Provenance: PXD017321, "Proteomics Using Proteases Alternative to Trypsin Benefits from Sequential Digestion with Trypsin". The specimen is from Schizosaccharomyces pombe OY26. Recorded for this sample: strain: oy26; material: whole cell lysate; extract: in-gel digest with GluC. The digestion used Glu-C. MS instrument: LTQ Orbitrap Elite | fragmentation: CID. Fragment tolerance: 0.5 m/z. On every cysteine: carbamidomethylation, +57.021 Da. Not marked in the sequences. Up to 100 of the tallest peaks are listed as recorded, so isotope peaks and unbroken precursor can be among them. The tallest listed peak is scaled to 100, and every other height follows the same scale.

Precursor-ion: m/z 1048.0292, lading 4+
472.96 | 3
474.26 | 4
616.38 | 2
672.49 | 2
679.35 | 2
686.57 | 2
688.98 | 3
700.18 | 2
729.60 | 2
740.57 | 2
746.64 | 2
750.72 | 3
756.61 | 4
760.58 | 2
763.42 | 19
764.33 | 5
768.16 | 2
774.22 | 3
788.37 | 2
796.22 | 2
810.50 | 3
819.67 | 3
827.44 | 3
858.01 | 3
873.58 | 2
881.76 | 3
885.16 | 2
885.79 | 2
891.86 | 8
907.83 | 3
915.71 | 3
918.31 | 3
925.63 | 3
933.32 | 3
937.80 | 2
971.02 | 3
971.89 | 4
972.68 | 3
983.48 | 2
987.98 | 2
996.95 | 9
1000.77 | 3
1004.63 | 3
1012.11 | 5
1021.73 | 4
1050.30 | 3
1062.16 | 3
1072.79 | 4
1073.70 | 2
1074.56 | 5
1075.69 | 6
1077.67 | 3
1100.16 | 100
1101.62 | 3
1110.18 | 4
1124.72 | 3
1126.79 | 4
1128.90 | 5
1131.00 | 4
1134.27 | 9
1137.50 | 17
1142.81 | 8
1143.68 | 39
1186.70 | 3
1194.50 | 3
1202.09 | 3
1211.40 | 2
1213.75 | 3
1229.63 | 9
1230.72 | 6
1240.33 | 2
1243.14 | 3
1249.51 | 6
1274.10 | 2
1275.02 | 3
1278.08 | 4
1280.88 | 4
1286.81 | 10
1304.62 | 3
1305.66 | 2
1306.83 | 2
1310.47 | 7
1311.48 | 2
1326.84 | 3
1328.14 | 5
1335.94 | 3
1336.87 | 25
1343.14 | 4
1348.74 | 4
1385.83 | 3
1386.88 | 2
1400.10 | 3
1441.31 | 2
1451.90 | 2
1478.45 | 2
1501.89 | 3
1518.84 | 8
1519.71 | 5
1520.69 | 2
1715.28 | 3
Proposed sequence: NKPEEVVEFPSQGKFIIVGVPGAFTPPCSSQVPGYIANE [0.90]
Mods: only the fixed ones
Calculated mass: 4188.0878 Da
Precursor error: -0.0 ppm
Matched intensity: 9%
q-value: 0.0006
Taxon: Schizosaccharomyces pombe
Annotation: 763.42 is y7, 1518.84 is y14, 1286.81 is b36^3, 679.35 is b6-H2O, 764.33 is y7 13C, 1519.71 is y14 13C